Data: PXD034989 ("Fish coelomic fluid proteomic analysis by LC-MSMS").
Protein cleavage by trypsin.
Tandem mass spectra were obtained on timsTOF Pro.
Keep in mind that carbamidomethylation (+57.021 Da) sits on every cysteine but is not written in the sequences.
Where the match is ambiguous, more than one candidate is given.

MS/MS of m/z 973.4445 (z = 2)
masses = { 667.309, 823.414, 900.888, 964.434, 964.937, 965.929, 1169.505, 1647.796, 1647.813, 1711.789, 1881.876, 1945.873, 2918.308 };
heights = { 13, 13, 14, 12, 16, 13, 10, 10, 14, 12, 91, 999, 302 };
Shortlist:
1. SFGSGELVCGERPM[+15.9949]FEK	0.90
Error: +1.8 ppm | Intensity explained: 71% | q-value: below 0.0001
Identified fragments: 1945.873 (parent) | 964.937 (parent-17^2) | 823.414 (y6) | 667.309 (y5) | 964.434 (parent-18^2) | 1711.789 (y15) | 1169.505 (y9)